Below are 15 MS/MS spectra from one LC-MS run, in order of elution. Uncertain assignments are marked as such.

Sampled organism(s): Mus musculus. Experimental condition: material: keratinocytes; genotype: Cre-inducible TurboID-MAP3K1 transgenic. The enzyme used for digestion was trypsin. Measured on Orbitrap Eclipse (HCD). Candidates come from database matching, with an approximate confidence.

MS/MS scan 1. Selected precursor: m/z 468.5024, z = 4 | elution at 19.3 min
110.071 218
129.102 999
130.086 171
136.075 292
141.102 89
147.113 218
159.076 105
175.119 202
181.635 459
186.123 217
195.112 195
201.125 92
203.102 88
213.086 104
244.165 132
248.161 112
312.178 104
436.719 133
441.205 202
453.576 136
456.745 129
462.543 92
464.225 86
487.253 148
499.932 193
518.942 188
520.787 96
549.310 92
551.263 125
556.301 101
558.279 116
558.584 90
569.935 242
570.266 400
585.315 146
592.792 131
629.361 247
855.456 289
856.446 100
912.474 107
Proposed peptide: (cam)-KTEAATTAGKPEPNAVTK (moderate, 65%); K(cam)TEAATTAGKPEPNAVTK (very weak, 15%); KTE(cam)AATTAGKPEPNAVTK (very weak, 10%)
Source protein: Microtubule-associated protein 4 (Map4, P27546)
Fragment ions (top candidate): 147.113 y1, 248.161 y2, 629.361 y6, 855.456 y8, 520.787 y10 2+, 556.301 y11 2+, 186.123 b1, 487.253 b4, 558.279 b5, 129.102 y1-H2O, 130.086 y1-NH3, 201.125 y4-NH3 2+

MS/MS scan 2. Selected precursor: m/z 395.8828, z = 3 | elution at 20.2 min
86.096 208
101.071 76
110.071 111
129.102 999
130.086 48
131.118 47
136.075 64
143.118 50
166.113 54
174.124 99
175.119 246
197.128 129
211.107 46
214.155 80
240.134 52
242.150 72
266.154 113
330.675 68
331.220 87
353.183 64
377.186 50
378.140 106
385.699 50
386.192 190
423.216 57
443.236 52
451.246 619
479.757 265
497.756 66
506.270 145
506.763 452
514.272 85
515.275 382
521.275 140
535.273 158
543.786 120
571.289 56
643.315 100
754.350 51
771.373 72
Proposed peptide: (cam)-VQLQEAERR (moderate, 70%); another sequence or form (very weak, 30%)
Fragment ions: 175.119 y1, 331.220 y2, 166.113 y2 2+, 266.154 y4 2+, 330.675 y5 2+, 451.246 y7 2+, 515.275 y8 2+, 506.270 b8 2+, 443.236 y3-NH3, 514.272 y4-NH3, 643.315 y5-NH3, 771.373 y6-NH3, 385.699 y6-H2O 2+, 386.192 y6-NH3 2+, 506.763 y8-NH3 2+, 497.756 b8-NH3 2+, 129.102 a1, 214.155 internal QL-CO, 242.150 internal QL, 86.096 immonium L/I, 101.071 immonium Q

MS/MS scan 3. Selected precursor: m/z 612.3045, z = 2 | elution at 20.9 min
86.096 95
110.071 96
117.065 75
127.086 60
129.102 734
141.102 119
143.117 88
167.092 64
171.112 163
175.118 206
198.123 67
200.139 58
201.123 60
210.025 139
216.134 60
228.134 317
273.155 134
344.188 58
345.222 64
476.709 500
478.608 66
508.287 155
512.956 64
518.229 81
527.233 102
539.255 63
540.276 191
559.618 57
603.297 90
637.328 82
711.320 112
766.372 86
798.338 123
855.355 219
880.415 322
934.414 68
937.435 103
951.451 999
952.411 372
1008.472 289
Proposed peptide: (cam)-SKANEEYGLR (moderate, 70%); another sequence or form (very weak, 30%)
Fragment ions: 175.118 y1, 345.222 y3, 508.287 y4, 637.328 y5, 766.372 y6, 880.415 y7, 951.451 y8, 540.276 y9 2+, 273.155 b2, 117.065 a1, 603.297 parent-H2O 2+, 86.096 immonium L/I

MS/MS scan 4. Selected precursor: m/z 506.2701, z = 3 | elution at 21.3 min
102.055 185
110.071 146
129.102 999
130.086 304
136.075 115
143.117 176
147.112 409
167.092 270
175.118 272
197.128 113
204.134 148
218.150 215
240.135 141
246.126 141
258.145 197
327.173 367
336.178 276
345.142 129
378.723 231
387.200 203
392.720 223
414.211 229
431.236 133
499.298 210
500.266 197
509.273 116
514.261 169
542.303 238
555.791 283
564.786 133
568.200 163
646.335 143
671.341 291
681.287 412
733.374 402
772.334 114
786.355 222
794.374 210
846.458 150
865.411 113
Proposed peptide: (cam)-RAEKELSEQIEK (weak, 45%); RAE(cam)KELSEQIEK (very weak, 25%); another sequence or form (very weak, 30%)
Fragment ions (top candidate): 147.112 y1, 646.335 y5, 733.374 y6, 846.458 y7, 414.211 b3, 542.303 b4, 671.341 b5, 336.178 b5 2+, 392.720 b6 2+, 564.786 b9 2+, 129.102 y1-H2O, 130.086 y1-NH3, 258.145 y2-H2O, 327.173 b5-H2O 2+, 500.266 parent-H2O 3+, 345.142 internal SEQ, 102.055 immonium E

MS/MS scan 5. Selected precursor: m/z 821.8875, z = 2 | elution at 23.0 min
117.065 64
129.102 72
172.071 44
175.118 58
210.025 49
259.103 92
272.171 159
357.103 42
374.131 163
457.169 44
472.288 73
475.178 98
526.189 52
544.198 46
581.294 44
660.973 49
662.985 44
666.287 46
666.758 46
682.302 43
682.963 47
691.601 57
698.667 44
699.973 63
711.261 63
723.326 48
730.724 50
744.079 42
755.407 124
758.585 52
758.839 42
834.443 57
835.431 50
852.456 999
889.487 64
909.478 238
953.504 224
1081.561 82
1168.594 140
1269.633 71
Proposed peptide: (cam)-SNDTSQTPPGETVPR (moderate, 70%); another sequence or form (very weak, 30%)
Fragment ions: 175.118 y1, 272.171 y2, 472.288 y4, 755.407 y7, 852.456 y8, 953.504 y9, 1081.561 y10, 1168.594 y11, 1269.633 y12, 259.103 b2, 374.131 b3, 475.178 b4, 834.443 y8-H2O, 835.431 y8-NH3, 357.103 b3-NH3, 457.169 b4-H2O, 544.198 b5-H2O, 117.065 a1, 581.294 internal PPGETV

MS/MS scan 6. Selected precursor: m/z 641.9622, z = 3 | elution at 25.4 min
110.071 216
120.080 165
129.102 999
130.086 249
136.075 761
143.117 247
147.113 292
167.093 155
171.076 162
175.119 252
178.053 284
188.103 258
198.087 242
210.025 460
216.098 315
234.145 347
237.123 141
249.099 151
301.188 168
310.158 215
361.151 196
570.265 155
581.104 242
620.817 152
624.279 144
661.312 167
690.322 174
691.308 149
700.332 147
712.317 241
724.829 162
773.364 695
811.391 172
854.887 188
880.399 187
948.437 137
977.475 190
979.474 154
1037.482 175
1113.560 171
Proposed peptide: NTYPKD(cam)EAHVSDEFSK (very weak, 30%); NTYPKDE(cam)AHVSDEFSK (very weak, 25%); NTYPK(cam)DEAHVSDEFSK (very weak, 10%); NTYPKDEAH(cam)VSDEFSK (very weak, 5%); another sequence or form (very weak, 30%)
Fragment ions (top candidate): 147.113 y1, 234.145 y2, 712.317 y6, 811.391 y7, 948.437 y8, 724.829 y12 2+, 773.364 y13 2+, 854.887 y14 2+, 570.265 y14 3+, 216.098 b2, 129.102 y1-H2O, 130.086 y1-NH3, 198.087 b2-H2O, 361.151 b3-H2O, 188.103 a2, 110.071 immonium H, 120.080 immonium F, 136.075 immonium Y

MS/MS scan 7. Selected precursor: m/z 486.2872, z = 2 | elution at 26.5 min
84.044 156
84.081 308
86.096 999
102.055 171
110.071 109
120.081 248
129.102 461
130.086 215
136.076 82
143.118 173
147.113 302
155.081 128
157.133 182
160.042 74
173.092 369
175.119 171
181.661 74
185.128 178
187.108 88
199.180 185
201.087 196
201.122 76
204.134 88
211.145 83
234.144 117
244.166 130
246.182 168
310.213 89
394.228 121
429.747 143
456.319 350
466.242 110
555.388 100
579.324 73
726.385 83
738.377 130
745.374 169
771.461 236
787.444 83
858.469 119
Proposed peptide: LASH(cam)IFVK (moderate, 70%); another sequence or form (very weak, 30%)
Fragment ions: 147.113 y1, 246.182 y2, 787.444 y6, 394.228 y6 2+, 858.469 y7, 429.747 y7 2+, 185.128 b2, 466.242 b4, 579.324 b5, 726.385 b6, 129.102 y1-H2O, 130.086 y1-NH3, 157.133 a2, 244.166 a3, 84.081 immonium K-NH3, 86.096 immonium L/I, 110.071 immonium H, 120.081 immonium F

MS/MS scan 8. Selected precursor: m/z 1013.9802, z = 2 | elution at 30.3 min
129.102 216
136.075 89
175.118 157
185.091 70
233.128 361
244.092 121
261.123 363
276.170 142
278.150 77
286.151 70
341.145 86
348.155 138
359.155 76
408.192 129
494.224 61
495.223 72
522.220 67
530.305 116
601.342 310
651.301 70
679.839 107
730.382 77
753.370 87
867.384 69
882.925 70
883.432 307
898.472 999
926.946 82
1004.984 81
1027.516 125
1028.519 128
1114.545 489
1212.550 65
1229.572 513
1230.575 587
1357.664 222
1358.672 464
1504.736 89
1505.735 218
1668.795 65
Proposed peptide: SSSPYFKDSEPAEAGGIQR at M+1 (very strong, 99%)
Molecular formula: C87H132N24O32
Theoretical neutral mass: 2024.9439 Da
Backbone bonds with an ion: 12 of 18
Source protein: Sorting nexin-9 (Snx9, Q91VH2)
Order not shown by the fragments: P11-A12, G15-Q18
Fragment ions: 175.118 y1, 530.305 y5, 601.342 y6, 730.382 y7, 898.472 y9, 1027.516 y10, 1114.545 y11, 1229.572 y12, 1357.664 y13, 1504.736 y14, 882.925 y16 2+, 359.155 b4, 522.220 b5, 286.151 y2-NH3, 1212.550 y12-NH3, 244.092 b3-H2O, 341.145 b4-H2O, 494.224 a5, 185.091 internal SP, 233.128 internal PY-CO, 261.123 internal PY, 276.170 internal FK, 348.155 internal SPY, 408.192 internal PYF, 495.223 internal SPYF, 136.075 immonium Y, 883.432 y16 2+ 13C, 1028.519 y10 13C, 1230.575 y12 13C, 1358.672 y13 13C, 1505.735 y14 13C

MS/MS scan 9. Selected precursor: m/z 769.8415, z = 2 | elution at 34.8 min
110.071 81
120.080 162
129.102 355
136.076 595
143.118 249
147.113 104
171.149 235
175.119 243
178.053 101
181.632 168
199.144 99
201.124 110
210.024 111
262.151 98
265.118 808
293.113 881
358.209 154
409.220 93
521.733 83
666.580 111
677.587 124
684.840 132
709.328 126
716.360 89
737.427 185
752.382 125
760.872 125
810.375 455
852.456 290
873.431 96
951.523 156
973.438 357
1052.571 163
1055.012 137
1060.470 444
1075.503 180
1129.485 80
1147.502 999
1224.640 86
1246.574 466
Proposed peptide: YEVSSYTD(cam)QFSR (moderate, 75%); another sequence or form (very weak, 25%)
Fragment ions: 175.119 y1, 262.151 y2, 409.220 y3, 709.328 y5, 810.375 y6, 973.438 y7, 1060.470 y8, 1147.502 y9, 1246.574 y10, 293.113 b2, 521.733 y8-H2O 2+, 1129.485 y9-H2O, 265.118 a2, 120.080 immonium F, 136.076 immonium Y

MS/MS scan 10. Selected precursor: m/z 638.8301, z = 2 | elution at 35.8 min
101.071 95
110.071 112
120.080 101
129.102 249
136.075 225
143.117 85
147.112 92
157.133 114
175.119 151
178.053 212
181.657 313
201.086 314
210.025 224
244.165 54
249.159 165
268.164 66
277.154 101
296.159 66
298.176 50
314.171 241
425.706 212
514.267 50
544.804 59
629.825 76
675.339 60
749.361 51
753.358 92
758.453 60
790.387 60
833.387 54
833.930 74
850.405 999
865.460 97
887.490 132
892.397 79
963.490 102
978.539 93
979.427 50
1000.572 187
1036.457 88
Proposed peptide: EAIIPGSVYD(cam)R (moderate, 70%); another sequence or form (very weak, 30%)
Fragment ions: 175.119 y1, 753.358 y6, 850.405 y7, 425.706 y7 2+, 963.490 y8, 201.086 b2, 314.171 b3, 296.159 b3-H2O, 629.825 parent-H2O 2+, 268.164 internal IPG, 136.075 immonium Y

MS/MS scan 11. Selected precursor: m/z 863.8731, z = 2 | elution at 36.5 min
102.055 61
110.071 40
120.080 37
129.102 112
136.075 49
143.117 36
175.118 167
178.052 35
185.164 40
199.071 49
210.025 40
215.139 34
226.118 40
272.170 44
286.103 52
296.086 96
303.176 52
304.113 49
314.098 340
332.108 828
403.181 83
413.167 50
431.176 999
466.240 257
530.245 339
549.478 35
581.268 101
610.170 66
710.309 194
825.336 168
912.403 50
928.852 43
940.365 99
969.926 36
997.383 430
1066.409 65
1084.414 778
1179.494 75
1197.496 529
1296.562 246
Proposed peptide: (fo)-SSEVVLSGDDEDYQR (moderate, 80%); S(fo)SEVVLSGDDEDYQR (very weak, 5%); SS(fo)EVVLSGDDEDYQR (very weak, 5%)
Source protein: AHNAK nucleoprotein (Ahnak, E9Q616)
Fragment ions (top candidate): 175.118 y1, 303.176 y2, 466.240 y3, 581.268 y4, 710.309 y5, 825.336 y6, 940.365 y7, 997.383 y8, 1084.414 y9, 1197.496 y10, 1296.562 y11, 332.108 b3, 431.176 b4, 530.245 b5, 1066.409 y9-H2O, 1179.494 y10-H2O, 314.098 b3-H2O, 413.167 b4-H2O, 304.113 a3, 403.181 a4, 102.055 immonium E, 136.075 immonium Y

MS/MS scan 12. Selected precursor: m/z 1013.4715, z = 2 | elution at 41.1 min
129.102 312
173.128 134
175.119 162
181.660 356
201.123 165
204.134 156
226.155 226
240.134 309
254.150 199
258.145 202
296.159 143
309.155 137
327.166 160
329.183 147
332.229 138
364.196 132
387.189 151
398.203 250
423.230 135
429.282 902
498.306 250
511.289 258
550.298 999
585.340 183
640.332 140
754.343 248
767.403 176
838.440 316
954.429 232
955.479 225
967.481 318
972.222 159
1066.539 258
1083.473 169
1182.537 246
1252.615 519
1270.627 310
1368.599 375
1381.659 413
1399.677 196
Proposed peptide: ASLGSLEGEVEAEASS(ph)PKGK (strong, 95%)
Molecular formula: C81H137N22O36P
Theoretical neutral mass: 2024.9303 Da
Backbone bonds with an ion: 9 of 19
Source protein: AHNAK nucleoprotein (Ahnak, E9Q616)
Order not shown by the fragments: A1-G4, S5-E7, G8-E9, A12-E13, A14-S16, G19-K20
Fragment ions: 204.134 y2, 332.229 y3, 429.282 y4, 754.343 y7, 954.429 y9, 1083.473 y10, 1182.537 y11, 1368.599 y13, 329.183 b4, 129.102 y1-H2O, 498.306 y5-H3PO4, 585.340 y6-H3PO4, 1270.627 y13-H3PO4, 1399.677 y14-H3PO4, 254.150 b3-H2O, 398.203 b5-H2O, 511.289 b6-H2O, 640.332 b7-H2O, 173.128 internal SL-CO, 201.123 internal SL, 226.155 internal PK, 240.134 internal SLG-H2O, 258.145 internal SLG, 387.189 internal GSLE

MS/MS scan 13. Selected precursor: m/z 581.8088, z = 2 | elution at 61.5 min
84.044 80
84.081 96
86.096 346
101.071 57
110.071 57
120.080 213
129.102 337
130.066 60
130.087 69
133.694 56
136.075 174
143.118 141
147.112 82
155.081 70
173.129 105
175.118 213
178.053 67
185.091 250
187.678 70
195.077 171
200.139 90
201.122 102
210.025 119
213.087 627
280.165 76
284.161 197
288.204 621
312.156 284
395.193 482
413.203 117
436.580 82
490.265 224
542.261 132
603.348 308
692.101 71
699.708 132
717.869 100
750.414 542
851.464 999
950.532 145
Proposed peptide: (fo)-SPVTFLSDLR (strong, 85%); another sequence or form (very weak, 15%)
Molecular formula: C52H83N13O17
Theoretical neutral mass: 1161.6030 Da
Backbone bonds with an ion: 7 of 9
Source protein: CCR4-NOT transcription complex subunit 1 (Cnot1, Q6ZQ08)
Order not shown by the fragments: S1-P2, S7-D8
Fragment ions: 175.118 y1, 288.204 y2, 490.265 y4, 603.348 y5, 750.414 y6, 851.464 y7, 950.532 y8, 213.087 b2, 312.156 b3, 413.203 b4, 195.077 b2-H2O, 395.193 b4-H2O, 542.261 b5-H2O, 185.091 a2, 284.161 a3, 173.129 internal VT-CO, 201.122 internal VT, 86.096 immonium L/I, 120.080 immonium F

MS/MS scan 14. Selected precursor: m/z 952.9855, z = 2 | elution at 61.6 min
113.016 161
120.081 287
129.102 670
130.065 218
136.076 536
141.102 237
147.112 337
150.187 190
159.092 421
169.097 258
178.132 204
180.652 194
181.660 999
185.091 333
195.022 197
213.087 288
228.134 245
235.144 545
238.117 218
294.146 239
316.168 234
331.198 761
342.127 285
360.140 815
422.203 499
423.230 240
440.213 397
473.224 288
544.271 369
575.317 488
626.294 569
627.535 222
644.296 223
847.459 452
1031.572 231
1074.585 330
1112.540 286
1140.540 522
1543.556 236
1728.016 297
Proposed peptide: (fo)-TTELATADPFALAPFPSK (weak, 40%); another sequence or form (weak, 60%)
Fragment ions: 147.112 y1, 331.198 y3, 575.317 y5, 360.140 b3, 473.224 b4, 129.102 y1-H2O, 213.087 b2-H2O, 342.127 b3-H2O, 120.081 immonium F

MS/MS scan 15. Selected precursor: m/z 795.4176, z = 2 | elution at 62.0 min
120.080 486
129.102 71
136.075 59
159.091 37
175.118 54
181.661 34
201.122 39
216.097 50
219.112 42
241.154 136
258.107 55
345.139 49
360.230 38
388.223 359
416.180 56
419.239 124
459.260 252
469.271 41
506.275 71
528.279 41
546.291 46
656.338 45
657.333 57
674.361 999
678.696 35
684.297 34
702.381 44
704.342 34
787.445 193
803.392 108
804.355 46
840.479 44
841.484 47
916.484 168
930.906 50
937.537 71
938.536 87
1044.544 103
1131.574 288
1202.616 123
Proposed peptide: (fo)-VLFASQEIPASPFR (strong, 90%)
Molecular formula: C74H112N18O21
Theoretical neutral mass: 1588.8249 Da
Backbone bonds with an ion: 9 of 13
Source protein: Filamin-B (Flnb, Q80X90)
Order not shown by the fragments: V1-L2, Q6-E7, P9-A10, P12-F13
Fragment ions: 175.118 y1, 419.239 y3, 506.275 y4, 787.445 y7, 1044.544 y9, 1131.574 y10, 1202.616 y11, 241.154 b2, 388.223 b3, 459.260 b4, 546.291 b5, 803.392 b7, 916.484 b8, 528.279 b5-H2O, 656.338 b6-H2O, 360.230 a3, 216.097 internal SQ, 219.112 internal FA, 258.107 internal QE, 345.139 internal SQE, 416.180 internal ASQE, 120.080 immonium F